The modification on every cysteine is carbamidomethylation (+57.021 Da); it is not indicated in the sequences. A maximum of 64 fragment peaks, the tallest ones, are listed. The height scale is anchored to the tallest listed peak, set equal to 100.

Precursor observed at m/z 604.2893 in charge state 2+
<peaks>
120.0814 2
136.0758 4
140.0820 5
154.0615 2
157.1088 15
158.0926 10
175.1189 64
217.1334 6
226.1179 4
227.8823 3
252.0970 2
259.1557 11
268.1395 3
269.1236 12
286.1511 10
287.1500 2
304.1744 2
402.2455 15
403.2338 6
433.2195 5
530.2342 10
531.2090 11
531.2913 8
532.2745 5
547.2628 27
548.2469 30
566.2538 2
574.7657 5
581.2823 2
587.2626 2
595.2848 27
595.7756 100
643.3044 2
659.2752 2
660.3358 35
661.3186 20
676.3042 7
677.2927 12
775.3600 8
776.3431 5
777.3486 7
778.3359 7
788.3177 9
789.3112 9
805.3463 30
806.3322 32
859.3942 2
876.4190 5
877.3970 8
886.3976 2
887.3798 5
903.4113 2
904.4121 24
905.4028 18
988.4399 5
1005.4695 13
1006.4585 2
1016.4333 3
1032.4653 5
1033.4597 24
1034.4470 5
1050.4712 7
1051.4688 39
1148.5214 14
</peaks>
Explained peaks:
y1 +R	175.1189
y3 +VQ	402.2455
y4 +E	531.2913
y5 +E	660.3358
y6 +D	775.3600
y7 +Q[+0.9840]	904.4121
y8 +F	1051.4688
b2 +RF	304.1744
b3 +Q[+0.9840]	433.2195
b4 +D	548.2469
b5 +E	677.2927
b6 +E	806.3322
b7 +V	905.4028
b8 +Q	1033.4597
y1-H2O	157.1088
y1-NH3	158.0926
y2-NH3	286.1511
y5-NH3	643.3044
y7-H2O	886.3976
y8-NH3	1034.4470
b2-NH3	287.1500
b4-H2O	530.2342
b5-H2O	659.2752
b6-H2O	788.3177
b6-NH3	789.3112
b7-H2O	887.3798
b8-NH3	1016.4333
a6	778.3359
a8	1005.4695
precursor-H2O++	595.2848
precursor-NH3++	595.7756
Imm-F	120.0814
Matches:
1) RFQ[+0.9840]DEEVQR: fairly high
Mods: deamidation on Q3
Calculated monoisotopic mass: 1206.5629 Da
Mass error: +0.9 ppm
Share of listed intensity explained: 70%
Cleavages seen: 8 of 8
From protein: Chaperone protein DnaK (dnaK, P0A6Z0)
Location: 76-84
Protein's organism: Escherichia coli
Precursor neutral mass: 1206.564 Da
Residues whose order the peaks leave open: none

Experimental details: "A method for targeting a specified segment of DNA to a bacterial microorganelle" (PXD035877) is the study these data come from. Sample organism: Escherichia coli. Conditions of this sample: strain: JW0336 (Keio collection, lacI deletion); material: affinity-purified Pdu microcompartments; treatment: L-arabinose induction; dose: 0.4% L-arabinose; time: 1 h induction; medium: M9 minimal medium with 0.2% glucose; extract: SDS-PAGE gel band tryptic digest; method: nanoLC C18, solariX XR FT-ICR, HCD MS/MS. Protein digestion was performed with trypsin. Ions fragmented via HCD.